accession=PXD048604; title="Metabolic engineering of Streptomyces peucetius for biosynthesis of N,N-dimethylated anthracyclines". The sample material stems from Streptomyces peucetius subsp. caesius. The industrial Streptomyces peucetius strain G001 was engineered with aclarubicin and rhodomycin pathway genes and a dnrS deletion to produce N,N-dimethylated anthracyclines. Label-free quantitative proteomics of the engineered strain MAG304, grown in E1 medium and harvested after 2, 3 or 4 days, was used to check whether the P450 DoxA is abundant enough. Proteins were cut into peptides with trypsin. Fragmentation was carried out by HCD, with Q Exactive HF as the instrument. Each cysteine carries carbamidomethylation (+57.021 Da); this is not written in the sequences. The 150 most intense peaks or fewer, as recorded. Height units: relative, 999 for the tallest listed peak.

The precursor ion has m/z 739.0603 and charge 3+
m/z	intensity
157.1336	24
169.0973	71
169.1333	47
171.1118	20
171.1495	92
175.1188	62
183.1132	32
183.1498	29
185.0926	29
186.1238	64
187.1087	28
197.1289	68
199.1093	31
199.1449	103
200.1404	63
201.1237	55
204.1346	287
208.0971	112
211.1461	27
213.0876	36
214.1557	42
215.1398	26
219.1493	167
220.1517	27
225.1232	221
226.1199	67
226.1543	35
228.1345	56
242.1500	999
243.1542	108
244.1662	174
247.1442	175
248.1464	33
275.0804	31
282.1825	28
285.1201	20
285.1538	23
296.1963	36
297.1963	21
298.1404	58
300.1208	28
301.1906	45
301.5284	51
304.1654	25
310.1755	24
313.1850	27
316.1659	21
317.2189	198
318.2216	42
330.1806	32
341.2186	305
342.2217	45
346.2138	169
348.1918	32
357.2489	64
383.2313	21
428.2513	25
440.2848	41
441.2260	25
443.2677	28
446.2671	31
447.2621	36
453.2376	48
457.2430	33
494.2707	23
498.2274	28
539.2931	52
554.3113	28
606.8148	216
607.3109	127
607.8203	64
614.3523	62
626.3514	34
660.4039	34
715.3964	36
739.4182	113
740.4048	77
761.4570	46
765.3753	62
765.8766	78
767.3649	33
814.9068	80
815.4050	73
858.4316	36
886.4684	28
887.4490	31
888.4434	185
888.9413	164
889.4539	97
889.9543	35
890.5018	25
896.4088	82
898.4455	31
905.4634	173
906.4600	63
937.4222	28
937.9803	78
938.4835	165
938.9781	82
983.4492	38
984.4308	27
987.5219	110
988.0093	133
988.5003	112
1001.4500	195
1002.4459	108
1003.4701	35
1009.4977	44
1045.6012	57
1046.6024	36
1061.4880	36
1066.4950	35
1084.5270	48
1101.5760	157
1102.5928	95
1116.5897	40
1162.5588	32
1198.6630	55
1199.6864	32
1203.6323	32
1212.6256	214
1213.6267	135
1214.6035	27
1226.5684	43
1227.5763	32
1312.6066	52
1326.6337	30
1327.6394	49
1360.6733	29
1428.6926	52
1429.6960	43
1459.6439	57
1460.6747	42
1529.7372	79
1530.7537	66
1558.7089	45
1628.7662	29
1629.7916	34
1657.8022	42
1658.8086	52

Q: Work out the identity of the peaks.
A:
204.1346 → y2 +GK
317.2189 → y3 +L
446.2671 → y4 +E
614.3523 → y6 +PA
715.3964 → y7 +T
1212.6256 → y11
606.8148 → y11²⁺
1327.6394 → y12 +D
1428.6926 → y13 +T
1529.7372 → y14 +T
765.3753 → y14²⁺
814.9068 → y15²⁺ +V
888.4434 → y16²⁺ +F
937.9803 → y17²⁺ +V
987.5219 → y18²⁺ +V
242.1500 → b2 +LQ
341.2186 → b3 +V
440.2848 → b4 +V
186.1238 → y2-H2O
187.1087 → y2-NH3
428.2513 → y4-H2O
225.1232 → b2-NH3
214.1557 → a2
169.0973 → internal-PA
171.1118 → internal-LG
171.1495 → internal-VV-CO
183.1132 → internal-VT-H2O
185.0926 → internal-DP-CO
199.1093 → internal-TP
199.1449 → internal-VV
200.1404 → internal-QV-CO
201.1237 → internal-VT
213.0876 → internal-DP
219.1493 → internal-VF-CO
228.1345 → internal-QV
247.1442 → internal-VF
298.1404 → internal-PAE
330.1806 → internal-FVT-H2O
346.2138 → internal-VVF
348.1918 → internal-FVT
447.2621 → internal-VFVT
498.2274 → internal-DPER
220.1517 → internal-VF-CO iso1
243.1542 → b2 iso1
248.1464 → internal-VF iso1
318.2216 → y3 iso1
342.2217 → b3 iso1
607.3109 → y11²⁺ iso1
765.8766 → y14²⁺ iso1
815.4050 → y15²⁺ iso1
888.9413 → y16²⁺ iso1
938.4835 → y17²⁺ iso1
938.9781 → y17²⁺ iso2
1213.6267 → y11 iso1
1429.6960 → y13 iso1
1530.7537 → y14 iso1

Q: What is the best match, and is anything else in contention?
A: LQVVFVTTDPERDTPAELGK
Conf.: 99%

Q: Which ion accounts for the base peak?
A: Identity of m/z 242.1500: b2 - the first 2 residues (LQ), charge 1+.

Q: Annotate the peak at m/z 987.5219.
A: At m/z 987.5219 the ion is y18²⁺, which denotes the last 18 residues (VVFVTTDPERDTPAELGK), charge 2+.

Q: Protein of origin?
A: SCO family protein (OGH68_18255, A0ABY6I938), residues 128 to 147.